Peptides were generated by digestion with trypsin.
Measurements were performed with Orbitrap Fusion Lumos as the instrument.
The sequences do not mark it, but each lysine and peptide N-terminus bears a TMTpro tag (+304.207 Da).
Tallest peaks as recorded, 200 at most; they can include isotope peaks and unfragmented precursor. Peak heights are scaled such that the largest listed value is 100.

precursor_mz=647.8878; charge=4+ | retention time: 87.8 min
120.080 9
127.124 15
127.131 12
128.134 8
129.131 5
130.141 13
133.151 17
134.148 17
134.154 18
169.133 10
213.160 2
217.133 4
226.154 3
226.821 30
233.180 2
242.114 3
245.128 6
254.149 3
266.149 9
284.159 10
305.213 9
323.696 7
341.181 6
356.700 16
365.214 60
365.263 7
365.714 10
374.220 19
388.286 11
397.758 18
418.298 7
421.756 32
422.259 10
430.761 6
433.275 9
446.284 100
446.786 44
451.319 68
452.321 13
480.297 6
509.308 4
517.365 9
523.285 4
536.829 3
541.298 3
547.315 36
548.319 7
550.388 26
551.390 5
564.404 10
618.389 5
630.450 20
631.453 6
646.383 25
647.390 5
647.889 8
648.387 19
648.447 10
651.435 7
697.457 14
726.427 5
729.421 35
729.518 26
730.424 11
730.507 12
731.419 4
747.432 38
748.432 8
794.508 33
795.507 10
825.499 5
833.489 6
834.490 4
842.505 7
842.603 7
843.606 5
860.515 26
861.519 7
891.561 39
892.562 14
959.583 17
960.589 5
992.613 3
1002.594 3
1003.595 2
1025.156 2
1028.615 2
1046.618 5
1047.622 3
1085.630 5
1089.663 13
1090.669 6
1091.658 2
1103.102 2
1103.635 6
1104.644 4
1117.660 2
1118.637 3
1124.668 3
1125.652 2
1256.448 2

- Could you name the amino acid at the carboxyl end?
  Lysine (K).

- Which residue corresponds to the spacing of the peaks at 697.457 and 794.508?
  The match is proline (P): gap 97.051, residue mass 97.053.

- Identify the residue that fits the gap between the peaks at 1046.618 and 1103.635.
  Measured gap 57.017 versus residue mass 57.021: a match to glycine (G).

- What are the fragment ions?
  y1 +K: 451.32
y2 +V: 550.39
y3 +F: 697.46
y4 +P: 794.51
y4++: 397.76
y5 +P: 891.56
y5++: 446.28
y6 +T: 992.61
y7 +P: 1089.66
b2 +GA: 433.28
b3 +N: 547.32
b5 +VT: 747.43
b6 +L: 860.52
b7 +V: 959.58
b8 +S: 1046.62
b9 +G: 1103.64
b5-H2O: 729.42
b6-H2O: 842.51
b9-H2O: 1085.63
p++++: 647.89
int(LV): 213.16
int(PF-CO): 217.13
int(SGP): 242.11
int(PF): 245.13
int(GPV): 254.15
int(PVS-H2O): 266.15
int(PVS): 284.16
int(VSGP): 341.18
imm F: 120.08
whole tag: 305.21
tag reporter: 127.12
tag reporter: 127.13
tag reporter: 128.13
tag reporter: 129.13
tag reporter: 130.14
tag reporter: 133.15
tag reporter: 134.15
tag reporter: 134.15
y5++ iso1: 446.79
y1 iso1: 452.32
b3 iso1: 548.32
y2 iso1: 551.39
b5-H2O iso1: 730.42
b5 iso1: 748.43
y4 iso1: 795.51
b6 iso1: 861.52
y5 iso1: 892.56
b7 iso1: 960.59
b8 iso1: 1047.62
y7 iso1: 1090.67
b9 iso1: 1104.64

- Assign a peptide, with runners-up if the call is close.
  GANVTLVSGPVSLPTPPFVK
How sure: 99%

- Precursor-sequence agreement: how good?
  m/z (calc) = 647.8881; error = -0.5 ppm.

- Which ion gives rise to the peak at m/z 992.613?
  m/z 992.613 represents y6, namely the last 6 residues (TPPFVK), charge 1+.

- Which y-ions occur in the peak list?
  y1, y2, y3, y4, y5, y6 and y7.

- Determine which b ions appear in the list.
  b2, b3, b5, b6, b7, b8 and b9.